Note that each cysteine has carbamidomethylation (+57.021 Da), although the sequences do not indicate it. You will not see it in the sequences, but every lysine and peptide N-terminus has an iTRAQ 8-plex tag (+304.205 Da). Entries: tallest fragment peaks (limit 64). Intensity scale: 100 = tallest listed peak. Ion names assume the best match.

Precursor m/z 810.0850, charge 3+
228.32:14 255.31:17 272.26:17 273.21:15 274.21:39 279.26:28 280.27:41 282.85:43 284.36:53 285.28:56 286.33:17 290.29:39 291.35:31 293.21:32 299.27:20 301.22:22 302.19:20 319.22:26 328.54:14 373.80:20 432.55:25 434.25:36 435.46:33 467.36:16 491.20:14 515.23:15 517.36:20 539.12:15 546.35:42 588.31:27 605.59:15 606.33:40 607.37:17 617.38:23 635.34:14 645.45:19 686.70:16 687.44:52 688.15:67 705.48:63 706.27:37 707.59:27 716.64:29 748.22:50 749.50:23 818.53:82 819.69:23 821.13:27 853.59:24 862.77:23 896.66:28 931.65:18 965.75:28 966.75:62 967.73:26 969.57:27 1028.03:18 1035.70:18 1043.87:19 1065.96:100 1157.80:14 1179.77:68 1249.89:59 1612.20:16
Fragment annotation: 272.26: y2-H2O, 290.29: y2, 434.25: y4, 491.20: y5, 546.35: b3-H2O, 606.33: y6, 607.37: y6 13C, 617.38: b4-H2O, 635.34: b4, 705.48: y7, 749.50: b12²⁺, 818.53: y8, 819.69: y8 13C, 853.59: b14-H2O²⁺, 862.77: b14²⁺, 931.65: y9, 966.75: b7, 967.73: b7 13C, 969.57: b16²⁺, 1065.96: b8, 1179.77: b9, 1249.89: y12
Likeliest peptide: GDSALFAVNGFNILVDGGSDR, 0.99
PTMs: only the fixed ones | Precursor error: -0.2 ppm | Intensity explained: 42% | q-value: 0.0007 | Residues the ladder does not order: G1-A4, L5-A7, G10-N12, G18-S19, D20-R21

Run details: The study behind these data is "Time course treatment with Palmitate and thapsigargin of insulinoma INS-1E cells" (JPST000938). Source species: Rattus rattus. Conditions of this sample: material: INS-1E insulinoma cells; strain: INS-1E. Peptides were generated by digestion with trypsin. Acquisition details: instrument LTQ Orbitrap Velos, fragmentation CID. Expect fragment mass errors of up to 0.5 m/z.